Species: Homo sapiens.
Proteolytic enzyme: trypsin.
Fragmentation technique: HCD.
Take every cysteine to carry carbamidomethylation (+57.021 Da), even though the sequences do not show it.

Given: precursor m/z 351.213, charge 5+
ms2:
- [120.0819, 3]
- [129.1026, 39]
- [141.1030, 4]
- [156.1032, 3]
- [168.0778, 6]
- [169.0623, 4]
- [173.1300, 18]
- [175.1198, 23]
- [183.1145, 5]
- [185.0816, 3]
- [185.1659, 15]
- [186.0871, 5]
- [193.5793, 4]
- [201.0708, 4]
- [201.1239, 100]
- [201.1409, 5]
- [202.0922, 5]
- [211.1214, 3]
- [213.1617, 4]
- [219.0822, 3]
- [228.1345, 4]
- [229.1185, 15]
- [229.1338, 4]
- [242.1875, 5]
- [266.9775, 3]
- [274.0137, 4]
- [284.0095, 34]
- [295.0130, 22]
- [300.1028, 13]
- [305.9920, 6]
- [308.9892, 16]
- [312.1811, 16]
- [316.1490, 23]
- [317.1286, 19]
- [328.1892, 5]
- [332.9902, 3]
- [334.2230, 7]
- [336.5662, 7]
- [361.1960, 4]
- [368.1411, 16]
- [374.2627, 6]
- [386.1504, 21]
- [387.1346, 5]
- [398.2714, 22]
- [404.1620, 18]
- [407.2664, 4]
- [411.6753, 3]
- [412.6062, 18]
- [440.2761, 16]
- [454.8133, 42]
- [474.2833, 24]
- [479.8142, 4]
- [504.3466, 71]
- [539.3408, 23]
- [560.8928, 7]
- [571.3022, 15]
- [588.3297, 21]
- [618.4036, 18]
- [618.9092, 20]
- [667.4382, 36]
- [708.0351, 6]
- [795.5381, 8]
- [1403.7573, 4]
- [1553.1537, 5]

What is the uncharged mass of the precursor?
It is 1751.029 Da, since (m/z − 1.00728) × 5 gives that value.

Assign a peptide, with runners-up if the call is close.
QGMSLDIVLKKVKHR
Match probability: 99%

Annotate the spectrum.
175.1198 = y1 +R, 312.1811 = y2 +H, 440.2761 = y3 +K, 539.3408 = y4 +V, 667.4382 = y5 +K, 334.2230 = y5^2+, 795.5381 = y6 +K, 398.2714 = y6^2+, 454.8133 = y7^2+ +L, 504.3466 = y8^2+ +V, 336.5662 = y8^3+, 560.8928 = y9^2+ +I, 374.2627 = y9^3+, 618.4036 = y10^2+ +D, 412.6062 = y10^3+, 186.0871 = b2 +QG, 317.1286 = b3 +M, 404.1620 = b4 +S, 168.0778 = b2-H2O, 169.0623 = b2-NH3, 300.1028 = b3-NH3, 386.1504 = b4-H2O, 387.1346 = b4-NH3, 173.1300 = SL-CO internal, 183.1145 = SL-H2O internal, 185.1659 = IV-CO internal, 201.0708 = MS-H2O internal, 201.1239 = SL internal, 213.1617 = IV internal, 219.0822 = MS internal, 229.1185 = LD internal, 242.1875 = LK internal, 316.1490 = SLD internal, 328.1892 = DIV internal, 618.9092 = y10^2+ M+1

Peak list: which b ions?
b2, b3 and b4.

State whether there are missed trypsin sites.
3, C-terminal to K10, K11 and K13.